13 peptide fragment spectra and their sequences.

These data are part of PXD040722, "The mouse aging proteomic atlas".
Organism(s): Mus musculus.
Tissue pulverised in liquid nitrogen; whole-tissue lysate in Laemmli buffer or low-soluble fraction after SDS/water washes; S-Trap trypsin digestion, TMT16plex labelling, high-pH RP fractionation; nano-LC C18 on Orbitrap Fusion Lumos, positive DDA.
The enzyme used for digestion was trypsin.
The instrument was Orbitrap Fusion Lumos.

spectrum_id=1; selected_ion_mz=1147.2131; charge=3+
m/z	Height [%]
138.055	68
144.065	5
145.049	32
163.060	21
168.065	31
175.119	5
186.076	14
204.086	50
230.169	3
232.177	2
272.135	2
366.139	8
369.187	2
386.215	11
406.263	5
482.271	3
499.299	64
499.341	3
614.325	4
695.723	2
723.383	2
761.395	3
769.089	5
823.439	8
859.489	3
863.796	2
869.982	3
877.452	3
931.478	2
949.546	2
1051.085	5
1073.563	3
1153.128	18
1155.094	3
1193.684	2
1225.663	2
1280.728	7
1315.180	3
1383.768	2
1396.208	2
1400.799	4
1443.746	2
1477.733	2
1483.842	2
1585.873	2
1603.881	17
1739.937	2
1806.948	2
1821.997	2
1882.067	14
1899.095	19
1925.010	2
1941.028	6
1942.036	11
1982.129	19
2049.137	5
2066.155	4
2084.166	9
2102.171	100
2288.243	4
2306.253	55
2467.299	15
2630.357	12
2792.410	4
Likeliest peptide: (tmtpro)-TN(HexNAc2Hex7)VSK(tmtpro)FDLPNR (confidence 0.90)
Molecular formula: C130[13C]14H237N21[15N]4O69
Error: +0.5 ppm
Bonds covered: 7 of 10
Organism: Mus musculus
Annotated peaks: ox HexNAc fragment 138.06 | ox HexNAc fragment 144.07 | ox HexNAc-2H2O 168.07 | y1 175.12 | ox HexNAc-H2O 186.08 | ox HexNAc 204.09 | y2-NH3 272.14 | ox HexHexNAc 366.14 | y3-NH3 369.19 | y3 386.22 | b1 406.26 | y4-NH3 482.27 | y4 499.30 | y5 614.33 | y6 761.40 | Y2+++ 769.09 | Y2++ 1153.13 | y8 1280.73 | Y4++ 1315.18 | b7-NH3 1383.77 | Y5++ 1396.21 | b7 1400.80 | Y0 1899.10 | Y1 2102.17 | Y3 2467.30

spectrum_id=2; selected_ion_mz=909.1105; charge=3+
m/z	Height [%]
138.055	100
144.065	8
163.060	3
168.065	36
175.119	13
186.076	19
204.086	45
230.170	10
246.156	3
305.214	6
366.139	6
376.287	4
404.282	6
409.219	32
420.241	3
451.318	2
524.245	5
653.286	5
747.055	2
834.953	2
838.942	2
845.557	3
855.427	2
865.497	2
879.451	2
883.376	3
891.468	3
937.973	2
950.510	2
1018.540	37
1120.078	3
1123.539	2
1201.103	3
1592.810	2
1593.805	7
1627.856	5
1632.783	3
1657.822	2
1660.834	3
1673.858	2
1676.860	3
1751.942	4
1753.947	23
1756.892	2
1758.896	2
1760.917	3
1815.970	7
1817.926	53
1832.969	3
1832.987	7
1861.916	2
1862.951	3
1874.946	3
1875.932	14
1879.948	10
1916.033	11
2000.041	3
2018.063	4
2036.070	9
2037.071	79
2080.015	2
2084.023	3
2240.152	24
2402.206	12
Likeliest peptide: (tmtpro)-VN(HexNAc2Hex3)K(tmtpro)TEEDYAR (confidence 0.90)
Molecular formula: C101[13C]14H187N19[15N]4O51
Error: -0.0 ppm
Bonds covered: 7 of 9
Organism: Mus musculus
Annotated peaks: ox HexNAc fragment 138.06 | ox HexNAc fragment 144.07 | ox HexNAc-2H2O 168.07 | y1 175.12 | ox HexNAc-H2O 186.08 | ox HexNAc 204.09 | y2 246.16 | whole tag 305.21 | ox HexHexNAc 366.14 | a1 376.29 | b1 404.28 | y3 409.22 | y4 524.25 | y5 653.29 | Y2+++ 747.06 | y7 883.38 | Y1++ 1018.54 | Y2++ 1120.08 | Y3++ 1201.10 | Y0 1832.99 | Y1 2036.07

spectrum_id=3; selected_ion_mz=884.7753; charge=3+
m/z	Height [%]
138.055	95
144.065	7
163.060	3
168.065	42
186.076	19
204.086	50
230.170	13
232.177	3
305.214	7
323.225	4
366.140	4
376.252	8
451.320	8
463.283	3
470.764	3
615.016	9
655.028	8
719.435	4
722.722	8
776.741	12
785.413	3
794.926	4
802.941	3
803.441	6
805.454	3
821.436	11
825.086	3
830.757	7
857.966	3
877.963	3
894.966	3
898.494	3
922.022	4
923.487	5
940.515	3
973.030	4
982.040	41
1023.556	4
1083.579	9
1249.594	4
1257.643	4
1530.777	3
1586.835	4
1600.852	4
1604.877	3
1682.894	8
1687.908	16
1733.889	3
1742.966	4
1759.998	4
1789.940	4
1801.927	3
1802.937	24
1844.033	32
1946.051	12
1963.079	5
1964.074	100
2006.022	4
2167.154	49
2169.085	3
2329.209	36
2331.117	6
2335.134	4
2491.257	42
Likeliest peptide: (tmtpro)-ASSSFRPN(HexNAc2Hex3)GTK(tmtpro) (confidence 0.90)
Molecular formula: C98[13C]14H184N20[15N]4O48
Error: -0.2 ppm
Bonds covered: 4 of 10
Organism: Mus musculus
Annotated peaks: ox HexNAc fragment 138.06 | ox HexNAc fragment 144.07 | ox HexNAc-2H2O 168.07 | ox HexNAc-H2O 186.08 | ox HexNAc 204.09 | whole tag 305.21 | ox HexHexNAc 366.14 | b1 376.25 | y1 451.32 | b2 463.28 | b6++ 470.76 | Y1+++ 655.03 | Y2+++ 722.72 | Y3+++ 776.74 | Y4+++ 830.76 | b6-NH3 923.49 | b6 940.52 | Y1++ 982.04 | Y2++ 1083.58 | Y0 1760.00 | Y1 1963.08

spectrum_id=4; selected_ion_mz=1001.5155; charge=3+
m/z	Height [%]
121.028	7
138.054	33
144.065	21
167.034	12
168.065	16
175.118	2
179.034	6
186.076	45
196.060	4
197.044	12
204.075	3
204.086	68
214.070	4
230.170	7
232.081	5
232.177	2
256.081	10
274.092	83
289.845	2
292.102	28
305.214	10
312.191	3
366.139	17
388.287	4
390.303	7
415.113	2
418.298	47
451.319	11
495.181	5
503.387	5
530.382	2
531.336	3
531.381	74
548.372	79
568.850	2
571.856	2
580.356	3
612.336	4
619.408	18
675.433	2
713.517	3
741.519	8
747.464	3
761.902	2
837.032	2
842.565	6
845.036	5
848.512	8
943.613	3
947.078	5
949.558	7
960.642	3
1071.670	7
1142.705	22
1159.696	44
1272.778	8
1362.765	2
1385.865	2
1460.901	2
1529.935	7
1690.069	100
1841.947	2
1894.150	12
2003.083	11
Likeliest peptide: (tmtpro)-LIPLTTQAPK(tmtpro) with O-linked sugar of composition HexNAc2Hex2NeuAc2 (+1312.455 Da); the site is not settled (confidence 0.90)
Annotated peaks: ox HexNAc fragment 138.05 | ox HexNAc fragment 144.07 | ox HexNAc-2H2O 168.07 | ox HexNAc-H2O 186.08 | ox HexNAc 204.09 | ox NeuAc-H2O 274.09 | ox NeuAc 292.10 | whole tag 305.21 | int. PLT 312.19 | ox HexHexNAc 366.14 | a1 390.30 | b1 418.30 | y1 451.32 | a2 503.39 | b2 531.38 | y2 548.37 | y8++ 580.36 | int. PLTTQA 612.34 | y3 619.41 | b4 741.52 | y4 747.46 | b5 842.57 | y5 848.51 | b6 943.61 | Y1++ 947.08 | y6 949.56 | b7 1071.67 | b8 1142.71 | y8 1159.70 | y9 1272.78 | Y0 1690.07

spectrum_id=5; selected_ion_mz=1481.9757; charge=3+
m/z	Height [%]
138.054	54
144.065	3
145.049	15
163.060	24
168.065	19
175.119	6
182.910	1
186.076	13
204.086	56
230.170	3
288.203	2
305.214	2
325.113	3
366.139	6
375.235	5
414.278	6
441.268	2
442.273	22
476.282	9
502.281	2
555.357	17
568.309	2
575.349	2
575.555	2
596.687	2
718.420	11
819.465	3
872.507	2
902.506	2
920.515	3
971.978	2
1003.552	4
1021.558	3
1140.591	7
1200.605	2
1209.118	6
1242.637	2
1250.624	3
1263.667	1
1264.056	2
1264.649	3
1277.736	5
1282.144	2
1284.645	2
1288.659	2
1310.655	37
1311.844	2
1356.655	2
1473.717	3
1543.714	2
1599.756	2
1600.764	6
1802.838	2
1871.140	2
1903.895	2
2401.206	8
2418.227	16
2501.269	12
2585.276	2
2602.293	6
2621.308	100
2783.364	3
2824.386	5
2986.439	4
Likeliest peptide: (tmtpro)-HLYTTTGGETDFTN(HexNAc2Hex10)VTSLR (confidence 0.90)
Molecular formula: C175[13C]7H292N28[15N]2O96
Error: -0.3 ppm
Bonds covered: 13 of 18
Organism: Mus musculus
Annotated peaks: ox HexNAc fragment 138.05 | ox HexNAc fragment 144.07 | ox HexNAc-2H2O 168.07 | y1 175.12 | ox HexNAc-H2O 186.08 | ox HexNAc 204.09 | y2 288.20 | whole tag 305.21 | ox HexHexNAc 366.14 | y3 375.24 | a1 414.28 | b1 442.27 | y4 476.28 | b6-H2O++ 502.28 | b2 555.36 | b8++ 568.31 | y5 575.35 | b3 718.42 | b4 819.47 | b5-H2O 902.51 | b5 920.52 | b6-H2O 1003.55 | b6 1021.56 | Y0++ 1209.12 | b9 1264.65 | Y1++ 1310.66

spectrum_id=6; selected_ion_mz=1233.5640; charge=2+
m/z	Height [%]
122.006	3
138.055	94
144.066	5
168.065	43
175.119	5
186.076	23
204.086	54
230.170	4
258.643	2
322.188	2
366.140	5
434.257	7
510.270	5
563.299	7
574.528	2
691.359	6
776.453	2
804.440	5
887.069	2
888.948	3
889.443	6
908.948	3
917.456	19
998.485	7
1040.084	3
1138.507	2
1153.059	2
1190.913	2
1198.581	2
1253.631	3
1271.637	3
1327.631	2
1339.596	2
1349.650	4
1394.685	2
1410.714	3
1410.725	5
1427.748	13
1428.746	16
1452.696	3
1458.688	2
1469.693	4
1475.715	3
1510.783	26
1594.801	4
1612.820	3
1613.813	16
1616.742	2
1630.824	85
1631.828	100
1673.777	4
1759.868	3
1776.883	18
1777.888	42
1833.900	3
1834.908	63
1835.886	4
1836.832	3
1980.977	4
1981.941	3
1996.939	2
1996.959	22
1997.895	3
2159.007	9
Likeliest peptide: (tmtpro)-EEQIN(HexNAc2Hex3Fuc1)STFR (confidence 0.90)
Molecular formula: C95[13C]7H165N17[15N]2O50
Error: +0.3 ppm
Bonds covered: 7 of 8
Organism: Mus musculus
Annotated peaks: ox HexNAc fragment 138.06 | ox HexNAc fragment 144.07 | ox HexNAc-2H2O 168.07 | y1 175.12 | ox HexNAc-H2O 186.08 | ox HexNAc 204.09 | y2 322.19 | ox HexHexNAc 366.14 | b1 434.26 | y4 510.27 | b2 563.30 | b3 691.36 | a4 776.45 | b4 804.44 | Y1+Fuc++ 888.95 | Y2++ 917.46 | Y3++ 998.49 | b8 1253.63 | Y0 1427.75 | Y0 iso1 1428.75 | Y1 1630.82 | Y1 iso1 1631.83 | Y1+Fuc 1776.88 | Y2 1833.90

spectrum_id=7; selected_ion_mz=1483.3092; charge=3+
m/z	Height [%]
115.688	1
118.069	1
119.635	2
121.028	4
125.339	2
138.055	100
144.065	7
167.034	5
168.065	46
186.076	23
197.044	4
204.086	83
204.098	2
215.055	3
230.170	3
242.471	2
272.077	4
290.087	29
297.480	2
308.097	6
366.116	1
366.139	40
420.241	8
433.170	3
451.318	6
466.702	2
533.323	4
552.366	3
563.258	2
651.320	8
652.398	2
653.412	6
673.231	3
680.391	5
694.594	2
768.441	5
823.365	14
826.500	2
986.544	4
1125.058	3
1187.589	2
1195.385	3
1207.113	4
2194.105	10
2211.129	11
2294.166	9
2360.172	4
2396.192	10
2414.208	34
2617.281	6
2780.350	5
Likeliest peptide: (tmtpro)-DLFTN(HexNAc4Hex5NeuGc2)QSDFADTTK(tmtpro) (confidence 0.90)
Molecular formula: C169[13C]14H289N25[15N]4O96
Error: +1.9 ppm
Bonds covered: 8 of 13
Organism: Mus musculus
Annotated peaks: ox HexNAc fragment 138.06 | ox HexNAc fragment 144.07 | ox HexNAc-2H2O 168.07 | ox HexNAc-H2O 186.08 | ox HexNAc 204.09 | ox NeuGc-H2O 290.09 | ox NeuGc 308.10 | ox HexHexNAc 366.14 | b1 420.24 | y1 451.32 | b2 533.32 | y2 552.37 | a3 652.40 | y3 653.41 | b3 680.39 | y4 768.44 | y6 986.54 | Y0 2211.13 | Y1 2414.21 | Y2 2617.28

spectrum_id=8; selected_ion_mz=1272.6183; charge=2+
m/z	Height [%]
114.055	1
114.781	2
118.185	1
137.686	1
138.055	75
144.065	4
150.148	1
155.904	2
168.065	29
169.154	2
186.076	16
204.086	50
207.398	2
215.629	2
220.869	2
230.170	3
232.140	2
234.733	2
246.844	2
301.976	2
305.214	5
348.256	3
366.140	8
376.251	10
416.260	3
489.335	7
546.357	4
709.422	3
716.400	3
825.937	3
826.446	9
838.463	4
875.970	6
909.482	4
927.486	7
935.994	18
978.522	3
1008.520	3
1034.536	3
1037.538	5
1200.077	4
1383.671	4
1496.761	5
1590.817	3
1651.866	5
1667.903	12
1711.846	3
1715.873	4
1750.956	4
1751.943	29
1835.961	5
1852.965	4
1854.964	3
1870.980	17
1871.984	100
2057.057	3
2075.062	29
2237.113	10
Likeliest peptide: (tmtpro)-ALGYENATQALGR, glycosylated (about 876 Da of glycan, composition uncertain) (confidence 0.90)
Annotated peaks: ox HexNAc fragment 138.06 | ox HexNAc fragment 144.07 | ox HexNAc-2H2O 168.07 | ox HexNAc-H2O 186.08 | ox HexNAc 204.09 | y2 232.14 | whole tag 305.21 | a1 348.26 | ox HexHexNAc 366.14 | b1 376.25 | y4 416.26 | b2 489.34 | b3 546.36 | b4 709.42 | y7 716.40 | b5 838.46 | Y1++ 935.99 | Y2++ 1037.54 | Y0 1667.90 | Y1 1870.98

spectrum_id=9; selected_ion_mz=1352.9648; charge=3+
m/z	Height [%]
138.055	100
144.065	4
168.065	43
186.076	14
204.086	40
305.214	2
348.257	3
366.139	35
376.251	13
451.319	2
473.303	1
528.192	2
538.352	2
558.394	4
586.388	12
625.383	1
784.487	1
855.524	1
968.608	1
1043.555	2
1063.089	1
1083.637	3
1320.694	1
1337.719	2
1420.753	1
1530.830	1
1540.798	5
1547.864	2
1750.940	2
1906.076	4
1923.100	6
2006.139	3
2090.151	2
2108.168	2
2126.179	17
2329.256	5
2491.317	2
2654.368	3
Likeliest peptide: (tmtpro)-APIPTALDTNSSK(tmtpro) plus an N-glycan near 2134 Da; its composition is open (confidence 0.90)
Annotated peaks: ox HexNAc fragment 138.06 | ox HexNAc fragment 144.07 | ox HexNAc-2H2O 168.07 | ox HexNAc-H2O 186.08 | ox HexNAc 204.09 | whole tag 305.21 | a1 348.26 | ox HexHexNAc 366.14 | b1 376.25 | y1 451.32 | b2 473.30 | ox Hex2HexNAc 528.19 | y2 538.35 | a3 558.39 | b3 586.39 | y3 625.38 | b5 784.49 | b6 855.52 | b7 968.61 | b8 1083.64 | y10-NH3 1320.69 | y10 1337.72 | y12-NH3 1530.83 | y12 1547.86 | Y0 1923.10 | Y1 2126.18 | Y2 2329.26 | Y3 2491.32

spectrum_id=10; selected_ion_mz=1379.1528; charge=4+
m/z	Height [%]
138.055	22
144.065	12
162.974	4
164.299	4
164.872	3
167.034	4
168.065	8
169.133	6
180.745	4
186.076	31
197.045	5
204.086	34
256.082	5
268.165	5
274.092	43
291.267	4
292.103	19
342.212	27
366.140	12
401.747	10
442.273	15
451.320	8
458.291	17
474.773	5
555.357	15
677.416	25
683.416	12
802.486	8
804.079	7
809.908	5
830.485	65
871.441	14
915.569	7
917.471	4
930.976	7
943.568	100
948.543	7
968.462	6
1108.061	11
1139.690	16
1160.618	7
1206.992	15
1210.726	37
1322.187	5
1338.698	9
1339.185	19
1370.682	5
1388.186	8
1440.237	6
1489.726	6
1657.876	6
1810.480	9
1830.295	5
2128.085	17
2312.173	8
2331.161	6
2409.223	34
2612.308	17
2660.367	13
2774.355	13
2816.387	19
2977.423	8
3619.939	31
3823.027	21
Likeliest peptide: (tmtpro)-HLQFIPVAPPSPGSSAAPATEVPDRDPEK(tmtpro) and O-linked sugar of composition HexNAc2Hex2NeuAc4 (+1894.646 Da), position not fixed by the fragments (confidence 0.90)
Annotated peaks: ox HexNAc fragment 138.06 | ox HexNAc fragment 144.07 | ox HexNAc-2H2O 168.07 | ox HexNAc-H2O 186.08 | ox HexNAc 204.09 | int. PVA 268.17 | ox NeuAc-H2O 274.09 | ox NeuAc 292.10 | b3++ 342.21 | ox HexHexNAc 366.14 | b1 442.27 | y1 451.32 | y5++ 474.77 | b2 555.36 | y3 677.42 | b3 683.42 | a4 802.49 | b4 830.49 | a5 915.57 | b5 943.57 | y5 948.54 | y19++ 1108.06 | b7 1139.69 | y7 1160.62 | Y0+++ 1206.99 | b8 1210.73 | y24++ 1338.70 | y12 1657.88 | y18 2128.09 | y20 2312.17 | y21 2409.22

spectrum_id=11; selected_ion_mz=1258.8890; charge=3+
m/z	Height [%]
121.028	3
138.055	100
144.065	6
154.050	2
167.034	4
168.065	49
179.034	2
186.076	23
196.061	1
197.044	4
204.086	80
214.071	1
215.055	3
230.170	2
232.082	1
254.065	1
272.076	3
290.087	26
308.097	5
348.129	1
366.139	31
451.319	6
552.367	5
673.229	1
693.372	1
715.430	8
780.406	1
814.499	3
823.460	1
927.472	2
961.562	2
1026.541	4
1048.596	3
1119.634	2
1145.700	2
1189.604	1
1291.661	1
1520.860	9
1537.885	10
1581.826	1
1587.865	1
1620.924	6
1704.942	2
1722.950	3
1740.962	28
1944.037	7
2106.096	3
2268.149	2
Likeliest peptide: (tmtpro)-N(HexNAc4Hex5NeuGc2)ASFVYTK(tmtpro) (confidence 0.90)
Molecular formula: C143[13C]14H250N18[15N]4O82
Error: +0.8 ppm
Bonds covered: 7 of 7
Annotated peaks: ox HexNAc fragment 138.06 | ox HexNAc fragment 144.07 | ox HexNAc-2H2O 168.07 | ox HexNAc-H2O 186.08 | ox HexNAc 204.09 | ox NeuGc-H2O 290.09 | ox NeuGc 308.10 | ox HexHexNAc 366.14 | y1 451.32 | y2 552.37 | y3 715.43 | y4 814.50 | b5 823.46 | y5 961.56 | y6 1048.60 | y7 1119.63 | Y0 1537.89 | Y1 1740.96 | Y2 1944.04 | Y3 2106.10 | Y4 2268.15

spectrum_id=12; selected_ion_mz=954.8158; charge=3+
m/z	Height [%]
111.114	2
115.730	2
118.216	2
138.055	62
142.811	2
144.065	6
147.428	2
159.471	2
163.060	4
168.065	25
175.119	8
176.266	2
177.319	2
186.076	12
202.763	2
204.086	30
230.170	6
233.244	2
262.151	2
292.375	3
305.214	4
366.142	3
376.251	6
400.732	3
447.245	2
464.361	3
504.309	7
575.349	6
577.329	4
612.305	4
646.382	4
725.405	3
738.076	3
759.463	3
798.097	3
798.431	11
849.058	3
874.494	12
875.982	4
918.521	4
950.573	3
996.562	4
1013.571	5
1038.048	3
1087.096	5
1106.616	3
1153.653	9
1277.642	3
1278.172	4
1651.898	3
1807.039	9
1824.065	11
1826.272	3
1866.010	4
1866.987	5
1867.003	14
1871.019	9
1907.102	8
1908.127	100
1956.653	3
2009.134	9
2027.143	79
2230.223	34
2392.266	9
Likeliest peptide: (tmtpro)-AQAALDK(tmtpro)AN(HexNAc2Hex3Fuc1)ASR (confidence 0.90)
Molecular formula: C105[13C]14H202N22[15N]4O53
Error: -0.2 ppm
Bonds covered: 8 of 11
Organism: Mus musculus
Annotated peaks: ox HexNAc fragment 138.06 | ox HexNAc fragment 144.07 | ox HexNAc-2H2O 168.07 | y1 175.12 | ox HexNAc-H2O 186.08 | ox HexNAc 204.09 | y2 262.15 | whole tag 305.21 | ox HexHexNAc 366.14 | b1 376.25 | b2 504.31 | b3 575.35 | b4 646.38 | b5 759.46 | Y3+++ 798.10 | b6 874.49 | y6 950.57 | Y1+Fuc++ 1087.10 | Y0 1824.07 | Y1 2027.14 | Y2 2230.22 | Y3 2392.27

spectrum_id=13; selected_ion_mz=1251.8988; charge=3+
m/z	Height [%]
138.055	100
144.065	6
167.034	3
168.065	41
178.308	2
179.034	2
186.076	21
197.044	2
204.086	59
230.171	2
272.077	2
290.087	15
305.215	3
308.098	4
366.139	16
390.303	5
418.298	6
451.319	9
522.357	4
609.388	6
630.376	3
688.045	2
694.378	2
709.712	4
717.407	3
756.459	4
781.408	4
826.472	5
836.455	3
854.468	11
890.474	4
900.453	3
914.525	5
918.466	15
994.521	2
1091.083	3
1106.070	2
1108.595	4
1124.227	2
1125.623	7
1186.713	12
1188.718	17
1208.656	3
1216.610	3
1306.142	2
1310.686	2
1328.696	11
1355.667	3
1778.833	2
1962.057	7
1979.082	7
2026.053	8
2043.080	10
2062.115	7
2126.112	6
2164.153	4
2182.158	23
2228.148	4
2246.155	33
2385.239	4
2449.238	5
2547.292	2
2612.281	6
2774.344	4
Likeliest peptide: (tmtpro)-IM(ox)ESHPNGTFSAK(tmtpro) with an N-glycan of about 1711 Da, composition not settled (confidence 0.90)
Annotated peaks: ox HexNAc fragment 138.06 | ox HexNAc fragment 144.07 | ox HexNAc-2H2O 168.07 | ox HexNAc-H2O 186.08 | ox HexNAc 204.09 | whole tag 305.22 | ox HexHexNAc 366.14 | a1 390.30 | b1 418.30 | y1 451.32 | y2 522.36 | y3 609.39 | b3-CH4SO 630.38 | b3 694.38 | b4-CH4SO 717.41 | y4 756.46 | b4 781.41 | b5-CH4SO 854.47 | a5 890.47 | b5-H2O 900.45 | y6 914.53 | b5 918.47 | y8-NH3 1108.60 | y8 1125.62 | Y3++ 1306.14 | Y0 2043.08 | Y1 2246.16 | Y2 2449.24